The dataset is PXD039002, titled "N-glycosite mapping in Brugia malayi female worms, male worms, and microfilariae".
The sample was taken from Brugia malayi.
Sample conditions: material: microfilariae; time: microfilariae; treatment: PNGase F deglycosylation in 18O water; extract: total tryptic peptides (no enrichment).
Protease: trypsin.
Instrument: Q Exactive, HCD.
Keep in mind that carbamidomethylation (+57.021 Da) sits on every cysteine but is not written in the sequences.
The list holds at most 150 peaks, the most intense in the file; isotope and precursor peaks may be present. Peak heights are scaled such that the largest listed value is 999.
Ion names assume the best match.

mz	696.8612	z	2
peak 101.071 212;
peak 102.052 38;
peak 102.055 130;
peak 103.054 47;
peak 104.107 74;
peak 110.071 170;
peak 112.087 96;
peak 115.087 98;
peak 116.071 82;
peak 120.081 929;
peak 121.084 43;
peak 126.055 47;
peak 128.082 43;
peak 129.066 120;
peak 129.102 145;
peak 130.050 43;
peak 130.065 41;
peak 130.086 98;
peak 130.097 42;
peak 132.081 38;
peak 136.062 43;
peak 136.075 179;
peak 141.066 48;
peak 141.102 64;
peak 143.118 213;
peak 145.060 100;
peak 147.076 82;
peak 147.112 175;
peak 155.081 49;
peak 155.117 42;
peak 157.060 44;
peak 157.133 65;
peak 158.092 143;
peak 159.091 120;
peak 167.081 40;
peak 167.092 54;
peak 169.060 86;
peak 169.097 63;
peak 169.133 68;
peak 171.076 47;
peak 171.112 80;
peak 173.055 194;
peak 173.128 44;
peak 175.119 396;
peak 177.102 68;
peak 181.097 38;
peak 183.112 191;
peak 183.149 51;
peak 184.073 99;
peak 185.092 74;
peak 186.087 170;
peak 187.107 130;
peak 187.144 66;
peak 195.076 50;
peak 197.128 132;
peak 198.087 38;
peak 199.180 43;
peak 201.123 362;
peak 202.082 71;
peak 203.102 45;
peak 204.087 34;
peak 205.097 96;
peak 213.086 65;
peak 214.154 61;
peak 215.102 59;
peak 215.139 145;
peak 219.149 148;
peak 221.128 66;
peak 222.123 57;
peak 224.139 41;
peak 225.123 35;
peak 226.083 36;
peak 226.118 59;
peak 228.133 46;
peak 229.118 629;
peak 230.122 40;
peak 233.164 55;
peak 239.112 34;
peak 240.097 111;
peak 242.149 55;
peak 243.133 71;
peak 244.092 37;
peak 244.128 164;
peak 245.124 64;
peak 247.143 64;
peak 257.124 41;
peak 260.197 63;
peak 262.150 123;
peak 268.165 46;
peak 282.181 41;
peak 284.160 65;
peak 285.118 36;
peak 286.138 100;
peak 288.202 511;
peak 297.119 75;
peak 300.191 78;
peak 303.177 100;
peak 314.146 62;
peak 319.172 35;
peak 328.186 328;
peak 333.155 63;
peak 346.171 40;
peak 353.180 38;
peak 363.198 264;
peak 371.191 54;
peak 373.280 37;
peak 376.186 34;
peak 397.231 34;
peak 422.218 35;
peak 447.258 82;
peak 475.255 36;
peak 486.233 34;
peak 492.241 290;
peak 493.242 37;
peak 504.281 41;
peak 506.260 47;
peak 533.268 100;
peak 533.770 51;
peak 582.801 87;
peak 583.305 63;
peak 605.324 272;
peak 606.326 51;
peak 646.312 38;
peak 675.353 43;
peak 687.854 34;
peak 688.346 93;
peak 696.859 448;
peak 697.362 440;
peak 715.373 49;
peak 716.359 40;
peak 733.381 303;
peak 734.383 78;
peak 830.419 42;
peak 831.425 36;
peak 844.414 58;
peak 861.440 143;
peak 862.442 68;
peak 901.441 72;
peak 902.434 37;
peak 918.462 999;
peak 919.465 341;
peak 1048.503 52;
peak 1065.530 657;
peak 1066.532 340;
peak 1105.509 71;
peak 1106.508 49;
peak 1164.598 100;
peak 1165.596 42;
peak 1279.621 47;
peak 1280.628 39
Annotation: y8 918.46; imm F 120.08; y9 1065.53; b2 229.12; p^2 696.86; p^2+i 697.36; y1 175.12; a2 201.12; y8+i 919.47; y9+i 1066.53; b3 328.19; y6 733.38; y4 492.24; y5 605.32; y3 363.20; imm Q 101.07; GQ internal 186.09; VF-CO internal 219.15; LE-CO internal 215.14; y7 861.44; y1-NH3 158.09; imm E 102.06; DV-CO internal 187.11; y2 262.15; y10 1164.60; y9^2 533.27; FG internal 205.10; imm R-NH3 112.09; p-NH3^2 688.35; y10^2 582.80; a4 447.26; a3 300.19; y6+i 734.38; y8-NH3 901.44; LE internal 243.13; FG-CO internal 177.10; y7+i 862.44; VF internal 247.14; y2-NH3 245.12; y10^2+i 583.31; FGQ internal 333.16; GQQ internal 314.15; QL-CO internal 214.15; DV internal 215.10; y7-NH3 844.41; QL internal 242.15; QLE internal 371.19; y9-NH3 1048.50; y9^2+i 533.77; y5+i 606.33; y6-H2O 715.37; y11 1279.62; imm F+i 121.08; y10+i 1165.60; QQ internal 257.12; b2+i 230.12; y3-NH3 346.17; y6-NH3 716.36; y11+i 1280.63; QLE-H2O internal 353.18; y4+i 493.24; b4 475.26; LE-H2O internal 225.12; y7-H2O^2 422.22; p-H2O^2 687.85
Possible identities:
  LDVFGQQLETSR, 0.99
Modified residues: none
Elemental formula: C60H97N17O21
Calculated mass: 1391.7045 Da
Mass error: +2.4 ppm
Explained intensity: 63%
Cleavages seen: 11 of 11
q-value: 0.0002